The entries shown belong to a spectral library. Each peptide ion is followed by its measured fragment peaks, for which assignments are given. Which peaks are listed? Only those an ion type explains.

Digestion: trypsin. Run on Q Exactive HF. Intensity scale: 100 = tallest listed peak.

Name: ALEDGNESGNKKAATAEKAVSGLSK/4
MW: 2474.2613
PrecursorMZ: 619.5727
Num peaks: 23
129.102 100 y1-H2O+
130.086 15 y1-NH3+
147.112 16 y1+
157.133 98 a2+
185.128 30 b2+
216.134 7 y2-H2O+
234.144 26 y2+
240.134 11 AVS-H2O internal
258.144 4 AVS internal
287.097 4 DGN internal
404.250 7 y4+
416.141 4 EDGN internal
491.282 17 y5+
590.352 12 y6+
661.387 27 y7+
764.380 5 y23+++
789.485 10 y8+
873.981 5 y18++
918.533 8 y9+
989.550 4 y10+
1090.596 5 y11+
1161.644 4 y12+
1232.677 5 y13+
Reliability: confident, 99%